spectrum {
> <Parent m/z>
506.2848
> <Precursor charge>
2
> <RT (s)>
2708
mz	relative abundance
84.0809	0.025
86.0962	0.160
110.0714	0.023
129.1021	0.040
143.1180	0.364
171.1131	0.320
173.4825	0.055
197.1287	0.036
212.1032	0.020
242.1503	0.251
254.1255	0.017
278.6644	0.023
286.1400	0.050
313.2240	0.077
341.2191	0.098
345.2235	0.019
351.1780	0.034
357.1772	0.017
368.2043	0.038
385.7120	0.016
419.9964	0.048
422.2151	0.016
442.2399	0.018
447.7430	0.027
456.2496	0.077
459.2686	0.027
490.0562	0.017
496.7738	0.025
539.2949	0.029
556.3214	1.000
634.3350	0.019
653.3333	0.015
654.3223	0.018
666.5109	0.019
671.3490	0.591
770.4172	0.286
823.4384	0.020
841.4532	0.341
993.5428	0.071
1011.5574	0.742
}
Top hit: GLAVDPNRAV - 99%
Modified residues: none
Chemical formula: C43H74N14O14
Theoretical neutral mass: 1010.5509 Da
Share of listed intensity explained: 91%
Backbone bonds with an ion: 8 of 9
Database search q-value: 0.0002
Protein: Nucleolar protein 16 (NOP16, Q9Y3C1)
Residues: 57-66
Organism: Homo sapiens
Observed mass: 1010.555 Da
Identified fragments:
86.0962 → imm L/I
143.1180 → a(2)+
171.1131 → b(2)+
212.1032 → internal PN
242.1503 → b(3)+
278.6644 → y(5)++
286.1400 → internal AVD
313.2240 → a(4)+
341.2191 → b(4)+
345.2235 → y(3)+
368.2043 → internal PNR
385.7120 → y(7)++
442.2399 → y(4)-NH3+
447.7430 → b(9)++
456.2496 → b(5)+
459.2686 → y(4)+
539.2949 → y(5)-NH3+
556.3214 → y(5)+
653.3333 → y(6)-H2O+
654.3223 → y(6)-NH3+
671.3490 → y(6)+
770.4172 → y(7)+
823.4384 → b(8)+
841.4532 → y(8)+
1011.5574 → precursor+

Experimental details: Species of origin: Homo sapiens. Recorded for this sample: run type: fraction series; strain: SK-N-MC expressing HLA-A*02:01; material: cells; health: Ewing sarcoma; treatment: untreated; extract: HLA class I peptides (bb7.2 immunoprecipitation); fraction: 4. The peptides were analyzed without enzymatic digestion. The measurements were made on Orbitrap Fusion.